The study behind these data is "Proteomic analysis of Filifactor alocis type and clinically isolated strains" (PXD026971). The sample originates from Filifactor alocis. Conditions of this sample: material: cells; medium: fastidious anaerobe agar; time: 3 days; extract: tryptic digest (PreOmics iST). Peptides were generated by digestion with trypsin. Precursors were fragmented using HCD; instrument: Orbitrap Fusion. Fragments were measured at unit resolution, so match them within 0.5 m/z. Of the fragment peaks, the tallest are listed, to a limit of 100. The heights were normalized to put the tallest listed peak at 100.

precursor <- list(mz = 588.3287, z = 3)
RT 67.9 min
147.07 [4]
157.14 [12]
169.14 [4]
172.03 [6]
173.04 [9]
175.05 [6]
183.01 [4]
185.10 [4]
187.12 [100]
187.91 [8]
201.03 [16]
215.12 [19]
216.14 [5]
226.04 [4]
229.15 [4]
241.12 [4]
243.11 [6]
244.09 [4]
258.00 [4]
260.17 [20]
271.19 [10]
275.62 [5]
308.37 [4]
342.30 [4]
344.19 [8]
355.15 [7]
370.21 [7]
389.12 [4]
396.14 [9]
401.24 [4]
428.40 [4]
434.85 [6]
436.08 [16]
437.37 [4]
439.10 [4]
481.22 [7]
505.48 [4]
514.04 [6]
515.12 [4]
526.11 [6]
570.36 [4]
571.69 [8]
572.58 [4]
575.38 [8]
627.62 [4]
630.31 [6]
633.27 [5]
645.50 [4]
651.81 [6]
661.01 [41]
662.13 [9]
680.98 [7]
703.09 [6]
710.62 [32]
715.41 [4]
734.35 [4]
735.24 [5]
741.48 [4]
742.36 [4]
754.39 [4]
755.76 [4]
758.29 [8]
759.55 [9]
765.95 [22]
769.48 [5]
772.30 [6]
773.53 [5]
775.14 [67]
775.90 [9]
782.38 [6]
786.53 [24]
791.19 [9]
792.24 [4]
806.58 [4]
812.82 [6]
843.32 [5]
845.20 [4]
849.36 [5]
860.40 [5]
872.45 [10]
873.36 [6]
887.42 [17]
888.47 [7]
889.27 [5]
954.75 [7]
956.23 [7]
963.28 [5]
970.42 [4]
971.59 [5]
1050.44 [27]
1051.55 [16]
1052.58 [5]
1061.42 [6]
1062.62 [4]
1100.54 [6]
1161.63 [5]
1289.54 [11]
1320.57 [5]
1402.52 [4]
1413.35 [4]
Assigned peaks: 147.07 [y1]; 260.17 [y2]; 630.31 [y5]; 786.53 [y7]; 887.42 [y8]; 1050.44 [y9]; 575.38 [y10^2]; 1320.57 [y12]; 661.01 [y12^2]; 710.62 [y13^2]; 775.14 [y14^2]; 215.12 [b2]; 344.19 [b3]; 765.95 [y14-18^2]; 187.12 [a2]; 888.47 [y8 13C]; 1051.55 [y9 13C]
Sequence: TLEVGNVYTGVVRDIK
Confidence: secure
Molecular formula: C78H131N21O25; Calculated mass: 1761.9625 Da; Explained intensity: 47%; Cleavages seen: 10 of 15; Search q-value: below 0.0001; Protein match: S1 RNA binding domain protein (HMPREF0389_01731, E8RKC9); Residues: 185-200; Protein's organism: Filifactor alocis; Observed mass: 1761.964 Da; Order not fixed by the main ion series: T1-L2, G5-N6, G10-V11, V12-D14